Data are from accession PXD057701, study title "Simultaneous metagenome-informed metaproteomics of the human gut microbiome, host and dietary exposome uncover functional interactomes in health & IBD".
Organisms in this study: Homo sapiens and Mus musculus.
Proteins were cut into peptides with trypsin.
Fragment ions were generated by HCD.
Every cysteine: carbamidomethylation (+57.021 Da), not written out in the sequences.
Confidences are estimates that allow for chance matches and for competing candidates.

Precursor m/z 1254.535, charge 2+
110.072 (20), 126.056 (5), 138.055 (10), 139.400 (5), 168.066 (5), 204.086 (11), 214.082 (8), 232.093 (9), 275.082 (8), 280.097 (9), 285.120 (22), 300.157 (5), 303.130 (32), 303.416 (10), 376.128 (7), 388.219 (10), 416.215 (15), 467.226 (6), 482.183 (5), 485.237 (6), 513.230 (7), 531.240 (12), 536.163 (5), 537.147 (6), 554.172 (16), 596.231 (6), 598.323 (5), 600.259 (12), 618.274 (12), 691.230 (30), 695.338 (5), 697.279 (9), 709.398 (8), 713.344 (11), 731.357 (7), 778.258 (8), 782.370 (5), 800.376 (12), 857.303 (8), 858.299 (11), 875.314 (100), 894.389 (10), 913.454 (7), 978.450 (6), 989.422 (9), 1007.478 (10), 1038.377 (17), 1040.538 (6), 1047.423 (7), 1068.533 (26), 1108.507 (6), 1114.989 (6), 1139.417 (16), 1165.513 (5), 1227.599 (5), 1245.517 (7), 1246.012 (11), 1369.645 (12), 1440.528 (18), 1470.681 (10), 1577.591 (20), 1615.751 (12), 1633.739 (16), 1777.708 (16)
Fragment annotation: imm. H (110.07), b3-H2O (214.08), b3 (232.09), int CN (275.08), y2 (280.10), b4-H2O (285.12), int AID (300.16), b4 (303.13), y3-H2O (376.13), a5 (388.22), b5 (416.22), int PSHC (482.18), b6-H2O (513.23), b6 (531.24), y4-H2O (536.16), y4-NH3 (537.15), y4 (554.17), b7-H2O (600.26), b7 (618.27), y5 (691.23), b8-H2O (713.34), b8 (731.36), y6 (778.26), b9-H2O (800.38), y7-H2O (857.30), y7 (875.31), y16^2 (989.42), y8 (1038.38), a11 (1040.54), b11 (1068.53), b20^2 (1114.99), y9 (1139.42), b21^2 (1165.51), precursor-H2O^2 (1245.52), precursor-NH3^2 (1246.01), b13 (1369.65), y11 (1440.53), b14 (1470.68), y12 (1577.59), b15-H2O (1615.75), b15 (1633.74), y14 (1777.71)
Rank 1: SGSAIDSISLHWDTYPSHCNTC
Certainty: 99%
Could also be: none found
Mods: only the fixed ones; Molecular formula: C105H154N30O38S2; Bond coverage: 16 of 21; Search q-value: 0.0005; Protein match: Zymogen granule membrane protein 16 (Zg16, Q8K0C5); Residues: 146-167; Order taken from the database: S1-S3, S9-L10, W12-D13, C19-N20